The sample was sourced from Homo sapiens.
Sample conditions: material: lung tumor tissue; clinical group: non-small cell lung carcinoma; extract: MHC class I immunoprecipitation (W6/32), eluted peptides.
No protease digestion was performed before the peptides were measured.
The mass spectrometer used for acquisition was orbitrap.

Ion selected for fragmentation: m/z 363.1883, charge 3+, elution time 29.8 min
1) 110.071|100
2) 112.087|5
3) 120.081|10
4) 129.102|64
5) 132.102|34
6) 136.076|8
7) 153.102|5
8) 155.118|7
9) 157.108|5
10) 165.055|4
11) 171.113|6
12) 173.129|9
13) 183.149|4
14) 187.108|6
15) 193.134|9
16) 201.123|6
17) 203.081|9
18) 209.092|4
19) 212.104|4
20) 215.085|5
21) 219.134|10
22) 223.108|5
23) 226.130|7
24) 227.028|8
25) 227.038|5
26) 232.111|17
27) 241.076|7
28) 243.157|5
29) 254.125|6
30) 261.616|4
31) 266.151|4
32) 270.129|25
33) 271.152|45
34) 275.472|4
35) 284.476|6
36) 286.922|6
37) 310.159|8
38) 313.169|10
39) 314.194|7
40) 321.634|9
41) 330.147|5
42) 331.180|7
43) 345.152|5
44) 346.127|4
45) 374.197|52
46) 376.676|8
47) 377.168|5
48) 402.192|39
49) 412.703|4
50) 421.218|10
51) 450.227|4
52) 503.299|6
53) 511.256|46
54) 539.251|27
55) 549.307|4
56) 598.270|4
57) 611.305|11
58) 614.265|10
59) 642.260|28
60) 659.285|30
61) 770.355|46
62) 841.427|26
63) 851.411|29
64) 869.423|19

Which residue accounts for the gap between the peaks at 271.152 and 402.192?
Observed 131.040, residue mass 131.040, matched to methionine (M).

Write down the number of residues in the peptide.
9 amino acid residues.

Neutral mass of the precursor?
The m/z less the proton mass (1.00728), all multiplied by 3, is 1086.543 Da.

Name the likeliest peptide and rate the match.
RNMHCKVSL (99%)

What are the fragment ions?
{"imm. H": 110.071, "imm. R-NH3": 112.087, "y1+": 132.102, "int(VS)": 187.108, "y2-H2O+": 201.123, "y2+": 219.134, "int(CK)": 232.111, "int(HC)": 241.076, "a2+": 243.157, "b2-NH3+": 254.125, "b4-NH3++": 261.616, "y5-H2O++": 266.151, "b4++": 270.129, "b2+": 271.152, "b5++": 321.634, "int(CKV)": 331.180, "a3+": 374.197, "b6-H2O++": 376.676, "b6-NH3++": 377.168, "b3+": 402.192, "a4+": 511.256, "b4+": 539.251, "y5+": 549.307, "a5+": 614.265, "b5+": 642.260, "b6+": 770.355, "a7+": 841.427, "b7-H2O+": 851.411, "b7+": 869.423}